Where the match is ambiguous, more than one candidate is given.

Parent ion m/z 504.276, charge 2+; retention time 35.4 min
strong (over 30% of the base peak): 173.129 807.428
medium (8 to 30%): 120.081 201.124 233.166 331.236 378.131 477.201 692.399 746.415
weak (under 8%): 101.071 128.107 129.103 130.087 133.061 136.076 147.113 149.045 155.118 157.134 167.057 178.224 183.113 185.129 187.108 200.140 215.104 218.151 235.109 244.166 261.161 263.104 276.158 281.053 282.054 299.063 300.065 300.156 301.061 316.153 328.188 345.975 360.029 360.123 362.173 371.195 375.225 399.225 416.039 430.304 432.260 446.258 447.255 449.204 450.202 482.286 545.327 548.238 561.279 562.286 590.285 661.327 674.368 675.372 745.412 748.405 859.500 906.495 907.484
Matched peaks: 147.113 (y1); 218.151 (y2); 331.236 (y3); 430.304 (y4); 545.327 (y5); 692.399 (y6); 807.428 (y7); 906.495 (y8); 201.124 (b2); 316.153 (b3); 129.103 (y1-H2O); 130.087 (y1-NH3); 200.140 (y2-H2O); 675.372 (y6-NH3); 183.113 (b2-H2O); 173.129 (a2); 157.134 (internal-IA-CO); 185.129 (internal-IA); 187.108 (internal-VD-CO); 215.104 (internal-VD); 235.109 (internal-DF-CO); 263.104 (internal-DF); 328.188 (internal-DVI); 362.173 (internal-VDF); 378.131 (internal-DFD); 399.225 (internal-DVIA); 477.201 (internal-VDFD); 120.081 (imm. F)
Shortlist:
1. TVDFDVIAK: 99%
Mods: none
Molecular formula: C46H74N10O15
Calculated monoisotopic mass: 1006.5335 Da
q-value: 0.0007
Residues the ladder does not order: none

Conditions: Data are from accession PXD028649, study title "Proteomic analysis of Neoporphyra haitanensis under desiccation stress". Sample from Pyropia haitanensis. Sample details: material: thalli; treatment: desiccation to 5% relative water content. The protease here was trypsin. Precursors were fragmented using HCD; instrument: Orbitrap Fusion Lumos.